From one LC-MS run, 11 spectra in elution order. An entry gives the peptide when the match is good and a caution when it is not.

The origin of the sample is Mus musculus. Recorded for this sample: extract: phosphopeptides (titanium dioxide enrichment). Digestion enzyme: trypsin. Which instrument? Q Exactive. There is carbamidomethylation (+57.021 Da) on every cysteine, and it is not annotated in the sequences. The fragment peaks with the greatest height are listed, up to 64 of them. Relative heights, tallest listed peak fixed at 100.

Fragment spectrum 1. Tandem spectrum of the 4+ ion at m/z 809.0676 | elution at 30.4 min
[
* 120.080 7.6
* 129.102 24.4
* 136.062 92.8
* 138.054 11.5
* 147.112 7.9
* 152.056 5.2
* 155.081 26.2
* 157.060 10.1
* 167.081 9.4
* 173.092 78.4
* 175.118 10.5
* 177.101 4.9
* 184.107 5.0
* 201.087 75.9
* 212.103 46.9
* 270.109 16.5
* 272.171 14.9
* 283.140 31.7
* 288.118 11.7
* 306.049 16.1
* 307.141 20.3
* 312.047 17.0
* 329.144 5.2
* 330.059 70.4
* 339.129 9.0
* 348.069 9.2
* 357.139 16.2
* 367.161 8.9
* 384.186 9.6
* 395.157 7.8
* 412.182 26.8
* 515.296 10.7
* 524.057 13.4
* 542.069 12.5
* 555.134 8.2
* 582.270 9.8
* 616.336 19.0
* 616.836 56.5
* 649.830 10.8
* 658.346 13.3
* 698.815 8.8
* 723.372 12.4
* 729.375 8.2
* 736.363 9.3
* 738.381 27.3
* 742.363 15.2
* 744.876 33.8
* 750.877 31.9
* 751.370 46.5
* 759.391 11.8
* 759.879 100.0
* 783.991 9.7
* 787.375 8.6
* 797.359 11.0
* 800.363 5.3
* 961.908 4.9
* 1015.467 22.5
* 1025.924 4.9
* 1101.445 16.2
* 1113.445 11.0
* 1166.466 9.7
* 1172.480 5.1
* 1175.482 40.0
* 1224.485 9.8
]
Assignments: y1 +K = 147.112; y2 +C = 307.141; y4 +FQ = 582.270; y6 +TN = 797.359; y9 +GSC = 1101.445; y10 +A = 1172.480; b2 +AE = 201.087; b3 +S = 288.118; y1-H2O = 129.102; y18-H3PO4++ = 1025.924; y21-H3PO4++ = 1175.482; b3-H2O = 270.109; b4-H2O = 357.139; a2 = 173.092; internal PNA = 283.140; internal PNAE = 412.182; imm F = 120.080
Candidate sequences:
1. AESSPNAEPSDEGNSREHS[Phospho]AGSCTNFQCK [0.55]
2. AESSPNAEPSDEGNS[Phospho]REHSAGSCTNFQCK [0.30]
3. AESSPNAEPS[Phospho]DEGNSREHSAGSCTNFQCK [0.05]
The fragments leave the site open.
Protein: SPARC-like protein 1 (Sparcl1, P70663)

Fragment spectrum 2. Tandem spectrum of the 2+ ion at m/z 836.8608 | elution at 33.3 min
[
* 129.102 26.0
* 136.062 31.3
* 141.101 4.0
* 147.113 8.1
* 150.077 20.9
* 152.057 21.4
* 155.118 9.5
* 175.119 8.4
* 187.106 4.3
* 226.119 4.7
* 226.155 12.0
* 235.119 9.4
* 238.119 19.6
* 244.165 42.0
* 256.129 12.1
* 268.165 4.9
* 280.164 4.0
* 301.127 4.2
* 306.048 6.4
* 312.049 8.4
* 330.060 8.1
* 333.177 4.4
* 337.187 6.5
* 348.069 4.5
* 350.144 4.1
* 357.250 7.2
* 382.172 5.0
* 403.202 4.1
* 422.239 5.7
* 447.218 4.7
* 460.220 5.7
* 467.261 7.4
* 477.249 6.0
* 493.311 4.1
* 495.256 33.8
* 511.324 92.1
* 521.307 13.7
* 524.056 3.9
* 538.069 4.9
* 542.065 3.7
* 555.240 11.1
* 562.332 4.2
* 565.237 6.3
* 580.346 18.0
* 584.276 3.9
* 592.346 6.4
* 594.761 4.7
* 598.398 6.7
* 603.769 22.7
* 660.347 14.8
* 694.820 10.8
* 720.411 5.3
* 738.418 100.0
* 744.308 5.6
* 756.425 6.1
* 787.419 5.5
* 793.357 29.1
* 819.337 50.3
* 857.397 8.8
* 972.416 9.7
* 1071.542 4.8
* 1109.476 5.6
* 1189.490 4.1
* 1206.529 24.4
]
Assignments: y1 +K = 147.113; y3 +GE = 333.177; y4 +N = 447.218; y5 +H = 584.276; y6 +C = 744.308; y7 +L = 857.397; y8 +D = 972.416; y9 +H = 1109.476; y9++ = 555.240; y10 +P = 1206.529; y10++ = 603.769; b2 +VS = 187.106; y1-H2O = 129.102; y10-NH3 = 1189.490; y10-H2O++ = 594.761; y12-H3PO4++ = 694.820; b3-H3PO4 = 256.129
Candidate sequences:
1. VSS[Phospho]IPHDLCHNGEK [0.98]
Modified residues: phosphorylation on S3
Calculated monoisotopic mass: 1671.7076 Da
Share of listed intensity explained: 20%
Protein: Stromal interaction molecule 2 (Stim2, P83093)

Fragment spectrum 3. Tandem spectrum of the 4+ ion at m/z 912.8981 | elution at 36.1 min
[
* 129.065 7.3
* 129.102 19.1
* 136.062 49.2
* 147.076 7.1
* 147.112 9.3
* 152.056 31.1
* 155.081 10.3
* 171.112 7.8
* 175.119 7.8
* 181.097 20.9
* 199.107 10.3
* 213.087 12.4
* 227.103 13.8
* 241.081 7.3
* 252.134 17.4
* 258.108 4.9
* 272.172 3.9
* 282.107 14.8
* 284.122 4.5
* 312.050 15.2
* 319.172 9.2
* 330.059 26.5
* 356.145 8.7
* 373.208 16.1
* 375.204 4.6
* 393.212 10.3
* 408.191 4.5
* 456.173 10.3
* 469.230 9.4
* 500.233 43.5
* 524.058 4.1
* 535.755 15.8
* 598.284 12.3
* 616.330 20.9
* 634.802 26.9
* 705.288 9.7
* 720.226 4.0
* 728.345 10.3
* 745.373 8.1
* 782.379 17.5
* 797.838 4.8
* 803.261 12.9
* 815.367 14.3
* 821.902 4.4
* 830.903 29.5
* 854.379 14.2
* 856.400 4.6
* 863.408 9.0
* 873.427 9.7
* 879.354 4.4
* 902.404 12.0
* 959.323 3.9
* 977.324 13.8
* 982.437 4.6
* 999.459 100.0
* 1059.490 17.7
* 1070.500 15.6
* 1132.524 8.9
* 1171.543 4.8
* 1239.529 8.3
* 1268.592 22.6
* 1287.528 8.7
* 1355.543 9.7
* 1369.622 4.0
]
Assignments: y1 +K = 147.112; y6 = 616.330; y7 +E = 745.373; y8 +Q = 873.427; y10 +GE = 1059.490; b2 +AG = 129.065; b13 = 1287.528; y1-H2O = 129.102; y7-NH3 = 728.345; y8-NH3 = 856.400; y22-H3PO4++ = 1132.524
Candidate sequences:
1. AGAEEEEEKGEGAPGEEGKPDVQS[Phospho]VGEQEPTEAAK [0.60]

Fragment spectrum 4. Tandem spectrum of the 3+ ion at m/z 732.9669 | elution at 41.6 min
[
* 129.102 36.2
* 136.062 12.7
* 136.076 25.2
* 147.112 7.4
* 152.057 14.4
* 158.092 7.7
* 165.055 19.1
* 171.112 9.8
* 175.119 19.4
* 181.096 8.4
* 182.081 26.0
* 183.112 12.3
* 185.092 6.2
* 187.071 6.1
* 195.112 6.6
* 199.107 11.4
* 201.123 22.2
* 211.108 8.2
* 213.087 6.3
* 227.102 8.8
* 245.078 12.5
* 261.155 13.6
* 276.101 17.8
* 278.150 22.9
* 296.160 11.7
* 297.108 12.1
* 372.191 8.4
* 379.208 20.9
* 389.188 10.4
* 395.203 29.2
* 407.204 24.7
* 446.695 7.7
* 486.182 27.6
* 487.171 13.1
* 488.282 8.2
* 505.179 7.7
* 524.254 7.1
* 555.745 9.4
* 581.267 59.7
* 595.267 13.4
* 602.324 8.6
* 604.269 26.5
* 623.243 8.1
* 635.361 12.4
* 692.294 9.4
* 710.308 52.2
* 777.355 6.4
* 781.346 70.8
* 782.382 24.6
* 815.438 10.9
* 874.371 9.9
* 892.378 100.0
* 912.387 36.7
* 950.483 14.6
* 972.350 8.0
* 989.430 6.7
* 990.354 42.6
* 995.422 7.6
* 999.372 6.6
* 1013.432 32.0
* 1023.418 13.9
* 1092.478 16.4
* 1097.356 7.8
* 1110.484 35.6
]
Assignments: y1 +R = 175.119; y3 +GY = 395.203; y5 +GE = 581.267; y6 +E = 710.308; y7 +A = 781.346; y8 +M = 912.387; y9 +T = 1013.432; y10 +P = 1110.484; y10++ = 555.745; y11++ +P = 604.269; b2 +SI = 201.123; b4 +S[Phospho]H = 505.179; b9 = 990.354; y1-NH3 = 158.092; y6-H2O = 692.294; y9-H2O = 995.422; y10-H2O = 1092.478; y11-H2O++ = 595.267; b2-H2O = 183.112; b4-H3PO4 = 407.204; b4-H2O = 487.171; b8-H3PO4 = 777.355; b9-H3PO4 = 892.378; b9-H2O = 972.350; b9-H3PO4++ = 446.695; b10-H3PO4 = 989.430; internal PT-CO = 171.112; internal PT-H2O = 181.096; internal DP-CO = 185.092; internal EG = 187.071; internal PP = 195.112; internal PT = 199.107; internal DP = 213.087; internal PE = 227.102; internal PPT-H2O = 278.150; internal PPT = 296.160; internal PESGD = 486.182; imm Y = 136.076
Candidate sequences:
1. SIS[Phospho]HPESGDPPTMAEGEGYR [0.50]
2. S[Phospho]ISHPESGDPPTMAEGEGYR [0.45]
The fragments leave the site open.
Protein: Acyl-coenzyme A thioesterase 11 (Acot11, Q8VHQ9)

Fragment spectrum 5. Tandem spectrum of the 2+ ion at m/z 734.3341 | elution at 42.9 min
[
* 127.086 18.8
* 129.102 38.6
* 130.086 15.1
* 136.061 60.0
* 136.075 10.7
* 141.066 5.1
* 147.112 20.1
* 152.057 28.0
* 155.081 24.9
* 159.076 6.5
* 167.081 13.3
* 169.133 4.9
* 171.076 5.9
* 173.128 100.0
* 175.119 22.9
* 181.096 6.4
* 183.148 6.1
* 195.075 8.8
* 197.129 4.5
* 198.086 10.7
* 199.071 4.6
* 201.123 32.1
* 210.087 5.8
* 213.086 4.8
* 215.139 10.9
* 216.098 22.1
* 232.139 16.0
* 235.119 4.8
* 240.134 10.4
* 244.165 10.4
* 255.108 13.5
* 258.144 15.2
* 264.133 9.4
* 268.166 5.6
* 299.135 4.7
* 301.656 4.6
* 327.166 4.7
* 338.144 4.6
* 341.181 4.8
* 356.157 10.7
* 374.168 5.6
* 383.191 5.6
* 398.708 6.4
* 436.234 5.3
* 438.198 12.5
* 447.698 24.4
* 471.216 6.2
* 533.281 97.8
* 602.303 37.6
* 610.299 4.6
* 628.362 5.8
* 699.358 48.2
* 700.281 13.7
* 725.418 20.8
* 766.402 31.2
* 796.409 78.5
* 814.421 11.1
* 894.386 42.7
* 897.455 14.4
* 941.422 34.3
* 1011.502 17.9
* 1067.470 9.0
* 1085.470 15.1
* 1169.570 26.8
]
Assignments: y1 +R = 175.119; y2 +G = 232.139; y4 +GF = 436.234; y5 +P = 533.281; y6 +S[Phospho] = 700.281; y8 +PP = 894.386; y8++ = 447.698; b2 +TV = 201.123; b3 +G = 258.144; y6-H3PO4 = 602.303; y7-H3PO4 = 699.358; y8-H3PO4 = 796.409; y8-H3PO4++ = 398.708; y9-H3PO4 = 897.455; y10-H3PO4 = 1011.502; y12-H3PO4 = 1169.570; b3-H2O = 240.134; b4-H2O = 341.181; a2 = 173.128; internal PG-CO = 127.086; internal GT-H2O = 141.066; internal PG = 155.081; internal GT = 159.076; internal TN-H2O = 198.086; internal TN = 216.098; internal GTNT = 374.168
Candidate sequences:
1. TVGTNTPPS[Phospho]PGFGR [0.99]
Modified residues: phosphorylation on S9
Calculated monoisotopic mass: 1466.6555 Da
Share of listed intensity explained: 60%
Protein: Tensin-1 (Tns1, E9Q0S6)

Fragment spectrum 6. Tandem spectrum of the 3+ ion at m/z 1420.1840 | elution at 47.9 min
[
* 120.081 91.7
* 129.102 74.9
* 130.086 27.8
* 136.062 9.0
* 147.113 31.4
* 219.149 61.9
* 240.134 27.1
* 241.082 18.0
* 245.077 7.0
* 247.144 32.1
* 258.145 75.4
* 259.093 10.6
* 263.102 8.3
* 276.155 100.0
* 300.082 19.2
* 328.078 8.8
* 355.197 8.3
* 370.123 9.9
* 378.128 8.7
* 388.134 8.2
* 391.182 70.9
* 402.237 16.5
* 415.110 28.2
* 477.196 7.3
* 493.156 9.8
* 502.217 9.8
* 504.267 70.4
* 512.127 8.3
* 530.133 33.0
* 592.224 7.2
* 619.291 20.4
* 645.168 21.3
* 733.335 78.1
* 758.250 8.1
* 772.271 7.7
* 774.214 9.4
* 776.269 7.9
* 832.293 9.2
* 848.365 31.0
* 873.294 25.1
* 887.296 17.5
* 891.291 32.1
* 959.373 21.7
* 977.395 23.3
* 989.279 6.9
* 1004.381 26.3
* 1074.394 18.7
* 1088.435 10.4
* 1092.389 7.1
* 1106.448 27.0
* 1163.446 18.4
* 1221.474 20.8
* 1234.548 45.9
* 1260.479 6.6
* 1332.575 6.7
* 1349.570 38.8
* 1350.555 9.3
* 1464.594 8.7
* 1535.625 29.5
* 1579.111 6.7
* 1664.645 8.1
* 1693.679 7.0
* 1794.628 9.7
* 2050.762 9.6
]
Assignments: y1 +K = 147.113; y2 +E = 276.155; y3 +D = 391.182; y4 +I = 504.267; y5 +D = 619.291; y6 +N = 733.335; y7 +D = 848.365; y8 +E = 977.395; y9 +E = 1106.448; y10 +K = 1234.548; y11 +D = 1349.570; y12 +D = 1464.594; y13 +A = 1535.625; y19++ = 1163.446; y26++ = 1579.111; b2 +VF = 247.144; b4 +DD = 477.196; b5 +D = 592.224; b8 +S[Phospho]DD = 989.279; y1-H2O = 129.102; y1-NH3 = 130.086; y2-H2O = 258.145; y9-H2O = 1088.435; y17-H2O = 2050.762; b7-H3PO4 = 776.269; b8-H3PO4 = 891.291; b9-H3PO4 = 1004.381; a2 = 219.149; internal EE-H2O = 241.082; internal DE = 245.077; internal EE = 259.093; internal FD = 263.102; internal EEE-H2O = 370.123; internal FDD = 378.128; internal EEE = 388.134; internal FDDD = 493.156; internal DEKE = 502.217; imm F = 120.081
Candidate sequences:
1. VFDDDS[Phospho]DDIEEEEEADEKECEDADDKEEDNDIDEK [0.99]
Modified residues: phosphorylation on S6
Calculated monoisotopic mass: 4257.5384 Da
Share of listed intensity explained: 76%
Protein: 17S U2 SnRNP complex component HTATSF1 (Htatsf1, Q8BGC0)

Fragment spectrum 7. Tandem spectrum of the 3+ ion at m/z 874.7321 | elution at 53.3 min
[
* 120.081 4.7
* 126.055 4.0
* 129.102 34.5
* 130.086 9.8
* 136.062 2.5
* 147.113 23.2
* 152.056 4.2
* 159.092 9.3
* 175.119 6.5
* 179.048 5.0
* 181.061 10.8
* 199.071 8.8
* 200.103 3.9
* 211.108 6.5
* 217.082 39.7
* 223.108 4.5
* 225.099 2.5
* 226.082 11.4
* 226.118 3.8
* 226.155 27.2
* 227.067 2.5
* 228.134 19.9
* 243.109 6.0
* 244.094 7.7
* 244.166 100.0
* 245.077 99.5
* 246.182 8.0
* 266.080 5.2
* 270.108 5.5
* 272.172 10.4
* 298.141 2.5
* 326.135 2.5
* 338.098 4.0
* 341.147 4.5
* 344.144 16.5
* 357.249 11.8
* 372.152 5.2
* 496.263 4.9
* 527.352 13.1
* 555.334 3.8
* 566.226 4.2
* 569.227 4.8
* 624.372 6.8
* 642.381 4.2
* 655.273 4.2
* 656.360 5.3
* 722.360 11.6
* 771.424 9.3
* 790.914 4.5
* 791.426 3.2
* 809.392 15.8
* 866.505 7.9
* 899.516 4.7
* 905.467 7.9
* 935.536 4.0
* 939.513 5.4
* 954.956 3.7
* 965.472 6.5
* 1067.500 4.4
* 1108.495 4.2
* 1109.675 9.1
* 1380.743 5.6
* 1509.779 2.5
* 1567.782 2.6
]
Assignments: y1 +K = 147.113; y2 +P = 244.166; y3 +L = 357.249; y5 +GL = 527.352; y6 +D = 642.381; y7 +E = 771.424; y8 +K = 899.516; y10++ +PL = 555.334; b2 +DE = 245.077; b3 +V = 344.144; y1-H2O = 129.102; y1-NH3 = 130.086; y2-H2O = 226.155; y6-H2O = 624.372; y13-H3PO4 = 1380.743; y14-H3PO4 = 1509.779; y15-H3PO4++ = 790.914; y18-H3PO4++ = 905.467; b2-H2O = 227.067; b3-H2O = 326.135; a2 = 217.082; internal NE-H2O = 226.082; internal VQ = 228.134; internal QN = 243.109; internal NE = 244.094; internal QNE = 372.152
Candidate sequences:
1. DEVQNEGTAAESDS[Phospho]PLKEDGLLPK [0.60]
2. DEVQNEGTAAES[Phospho]DSPLKEDGLLPK [0.35]
The fragments leave the site open.
Protein: Cell cycle and apoptosis regulator protein 2 (Ccar2, Q8VDP4)

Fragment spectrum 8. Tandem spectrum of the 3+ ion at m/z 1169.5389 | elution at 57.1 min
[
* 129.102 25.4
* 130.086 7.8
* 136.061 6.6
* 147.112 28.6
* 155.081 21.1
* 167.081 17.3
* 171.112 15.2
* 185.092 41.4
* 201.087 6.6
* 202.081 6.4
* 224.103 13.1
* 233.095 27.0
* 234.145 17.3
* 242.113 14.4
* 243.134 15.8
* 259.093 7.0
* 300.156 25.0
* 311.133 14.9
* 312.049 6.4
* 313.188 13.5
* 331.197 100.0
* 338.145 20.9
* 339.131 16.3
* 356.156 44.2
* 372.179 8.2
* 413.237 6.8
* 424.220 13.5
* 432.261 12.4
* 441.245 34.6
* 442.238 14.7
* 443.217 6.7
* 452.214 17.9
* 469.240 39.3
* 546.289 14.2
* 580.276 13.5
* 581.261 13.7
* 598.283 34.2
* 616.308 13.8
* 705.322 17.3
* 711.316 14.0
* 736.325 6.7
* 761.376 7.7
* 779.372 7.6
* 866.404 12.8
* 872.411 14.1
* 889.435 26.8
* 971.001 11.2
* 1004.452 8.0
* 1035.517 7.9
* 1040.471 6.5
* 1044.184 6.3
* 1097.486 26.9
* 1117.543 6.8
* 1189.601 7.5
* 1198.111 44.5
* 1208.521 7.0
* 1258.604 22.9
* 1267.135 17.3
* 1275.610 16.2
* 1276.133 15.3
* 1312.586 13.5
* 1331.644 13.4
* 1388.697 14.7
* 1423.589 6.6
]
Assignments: y1 +K = 147.112; y2 +S = 234.145; y3 +P = 331.197; y5 +SQ = 546.289; y7 +SQ = 761.376; y8 +Q = 889.435; y9 +D = 1004.452; y10 +L = 1117.543; y12 +SA = 1275.610; y13 +L = 1388.697; y18++ = 971.001; y19++ +E = 1035.517; y22++ +PEV = 1198.111; y1-H2O = 129.102; y1-NH3 = 130.086; y3-H2O = 313.188; y4-H2O = 441.245; y8-NH3 = 872.411; y22-NH3++ = 1189.601; y24-H3PO4++ = 1276.133; b7-H2O = 711.316; a2 = 233.095; internal PG = 155.081; internal PS-H2O = 167.081; internal AV = 171.112; internal PS = 185.092; internal SN = 202.081; internal PGS-H2O = 224.103; internal PGS = 242.113; internal IE = 243.134; internal EE = 259.093; internal ALD = 300.156; internal PGSN = 356.156; internal PGSNI = 469.240; internal PGSNIE = 598.283
Candidate sequences:
1. EMPGSNIESS[Phospho]PEVEERPAVLSALDQSQSQPSK [0.70]
2. EMPGSNIES[Phospho]SPEVEERPAVLSALDQSQSQPSK [0.20]
The fragments leave the site open.
Protein: Serine/arginine repetitive matrix protein 2 (Srrm2, Q8BTI8)

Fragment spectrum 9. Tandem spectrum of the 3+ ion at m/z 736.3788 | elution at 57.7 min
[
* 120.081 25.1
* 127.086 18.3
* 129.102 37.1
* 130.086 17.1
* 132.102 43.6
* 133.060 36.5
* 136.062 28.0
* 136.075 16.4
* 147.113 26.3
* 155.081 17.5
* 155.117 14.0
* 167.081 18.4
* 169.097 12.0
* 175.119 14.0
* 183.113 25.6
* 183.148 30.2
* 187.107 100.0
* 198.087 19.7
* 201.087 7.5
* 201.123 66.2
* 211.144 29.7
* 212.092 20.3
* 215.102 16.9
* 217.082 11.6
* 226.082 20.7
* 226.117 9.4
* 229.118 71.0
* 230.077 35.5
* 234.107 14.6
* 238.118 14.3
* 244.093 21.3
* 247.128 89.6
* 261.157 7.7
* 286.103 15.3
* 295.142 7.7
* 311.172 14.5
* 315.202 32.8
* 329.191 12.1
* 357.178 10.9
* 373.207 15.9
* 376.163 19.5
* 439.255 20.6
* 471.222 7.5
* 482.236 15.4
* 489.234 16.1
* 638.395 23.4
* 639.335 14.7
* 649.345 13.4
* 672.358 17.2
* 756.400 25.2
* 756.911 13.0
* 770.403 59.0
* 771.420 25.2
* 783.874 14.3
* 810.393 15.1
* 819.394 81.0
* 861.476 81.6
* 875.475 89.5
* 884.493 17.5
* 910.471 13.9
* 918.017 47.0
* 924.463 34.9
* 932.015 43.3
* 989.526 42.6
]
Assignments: y1 +L = 132.102; y2 +D = 247.128; b2 +GP = 155.081; b3 +A = 226.117; b15++ = 783.874; b16++ +A = 819.394; b18++ +PL = 924.463; y2-H2O = 229.118; b4-H3PO4 = 295.142; b7-H3PO4 = 649.345; b16-H3PO4++ = 770.403; b16-H2O++ = 810.393; b18-H3PO4++ = 875.475; b19-H3PO4++ = 932.015; b20-H3PO4++ = 989.526; a2 = 127.086; internal PLLD = 439.255
Candidate sequences:
1. GPAS[Phospho]PTRPAAPRPTEAPLLDL [0.85]
Modified residues: phosphorylation on S4
Calculated monoisotopic mass: 2206.1147 Da
Share of listed intensity explained: 37%
Protein: Isoform 6 of Dynamin-1 (Dnm1, P39053-6)

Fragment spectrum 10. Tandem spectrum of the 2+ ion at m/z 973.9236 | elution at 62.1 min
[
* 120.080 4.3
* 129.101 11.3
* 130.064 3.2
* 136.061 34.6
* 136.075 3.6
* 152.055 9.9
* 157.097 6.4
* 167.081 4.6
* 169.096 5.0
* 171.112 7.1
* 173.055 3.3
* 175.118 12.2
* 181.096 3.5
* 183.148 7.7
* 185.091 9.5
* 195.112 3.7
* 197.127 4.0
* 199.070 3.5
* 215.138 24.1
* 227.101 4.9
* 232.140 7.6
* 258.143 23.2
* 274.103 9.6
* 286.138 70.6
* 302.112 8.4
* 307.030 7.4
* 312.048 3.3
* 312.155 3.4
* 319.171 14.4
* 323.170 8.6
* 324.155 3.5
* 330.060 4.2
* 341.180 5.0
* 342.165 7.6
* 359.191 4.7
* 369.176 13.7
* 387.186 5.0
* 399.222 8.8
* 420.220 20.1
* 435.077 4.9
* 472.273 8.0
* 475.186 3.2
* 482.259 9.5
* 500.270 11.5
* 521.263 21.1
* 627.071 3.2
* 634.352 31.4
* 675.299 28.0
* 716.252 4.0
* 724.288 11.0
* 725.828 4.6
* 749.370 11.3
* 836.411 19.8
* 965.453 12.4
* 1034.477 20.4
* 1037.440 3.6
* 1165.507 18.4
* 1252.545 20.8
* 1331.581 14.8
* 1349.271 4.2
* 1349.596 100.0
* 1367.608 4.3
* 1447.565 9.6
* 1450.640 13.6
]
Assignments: y1 +R = 175.118; y2 +G = 232.140; y3 +S = 319.171; y4 +T = 420.220; y5 +T = 521.263; y6 +L = 634.352; y7 +D = 749.370; y8 +S = 836.411; y9 +E = 965.453; y13 = 1447.565; y13++ = 724.288; b2 +DG = 173.055; b3 +L = 286.138; b4 +L = 399.222; b5 +T = 500.270; y10-H3PO4 = 1034.477; y11-H3PO4 = 1165.507; y12-H3PO4 = 1252.545; y13-H3PO4 = 1349.596; y13-H3PO4++ = 675.299; y14-H3PO4 = 1450.640; y14-H3PO4++ = 725.828; b5-H2O = 482.259; a3 = 258.143; a5 = 472.273; internal PS-CO = 157.097; internal PS-H2O = 167.081; internal GL = 171.112; internal PS = 185.091; internal LT-H2O = 197.127; internal LT = 215.138
Candidate sequences:
1. DGLLTPSMS[Phospho]ESDLTTSGR [0.98]
Modified residues: phosphorylation on S9
Calculated monoisotopic mass: 1945.8340 Da
Share of listed intensity explained: 72%
Protein: Tyrosine-protein phosphatase non-receptor type 21 (Ptpn21, Q62136)

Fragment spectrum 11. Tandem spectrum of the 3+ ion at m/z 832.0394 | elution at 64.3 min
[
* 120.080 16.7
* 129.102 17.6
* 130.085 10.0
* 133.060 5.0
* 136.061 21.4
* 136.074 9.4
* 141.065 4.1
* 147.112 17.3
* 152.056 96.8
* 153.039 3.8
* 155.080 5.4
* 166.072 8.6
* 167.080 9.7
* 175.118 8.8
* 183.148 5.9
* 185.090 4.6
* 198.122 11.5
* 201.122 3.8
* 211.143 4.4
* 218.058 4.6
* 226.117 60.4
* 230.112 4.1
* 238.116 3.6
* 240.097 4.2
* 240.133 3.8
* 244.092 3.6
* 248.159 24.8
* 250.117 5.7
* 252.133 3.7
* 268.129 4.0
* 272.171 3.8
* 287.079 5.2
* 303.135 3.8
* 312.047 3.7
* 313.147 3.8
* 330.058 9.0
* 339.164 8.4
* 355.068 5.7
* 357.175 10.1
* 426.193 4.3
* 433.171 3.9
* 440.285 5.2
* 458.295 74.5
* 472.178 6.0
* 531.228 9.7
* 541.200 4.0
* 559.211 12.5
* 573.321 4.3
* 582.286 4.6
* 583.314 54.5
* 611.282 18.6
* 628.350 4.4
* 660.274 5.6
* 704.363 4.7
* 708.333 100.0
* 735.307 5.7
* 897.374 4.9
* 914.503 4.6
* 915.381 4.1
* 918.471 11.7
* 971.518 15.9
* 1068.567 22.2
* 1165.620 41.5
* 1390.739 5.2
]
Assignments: y1 +K = 147.112; y2 +T = 248.159; y4 +PL = 458.295; y5 +D = 573.321; y6 +M = 704.363; y8 +PL = 914.503; y9 +G = 971.518; y10 +P = 1068.567; y11 +P = 1165.620; y11++ = 583.314; y13 +PQ = 1390.739; b2 +GC = 218.058; y1-H2O = 129.102; y1-NH3 = 130.085; y4-H2O = 440.285; b3-H2O = 287.079; internal PPG = 252.133; internal PSTA = 357.175; internal PSTAPQ = 582.286; internal PGPLMD = 611.282; imm F = 120.080
Candidate sequences:
1. GCSFES[Phospho]PSTAPQPPGPLMDPLTK [0.70]
2. GCS[Phospho]FESPSTAPQPPGPLMDPLTK [0.10]
3. GCSFESPS[Phospho]TAPQPPGPLMDPLTK [0.10]
4. GCSFESPST[Phospho]APQPPGPLMDPLTK [0.10]
The fragments leave the site open.
Protein: GTPase activating RANGAP domain-like 3 (Garnl3, A2AUQ6)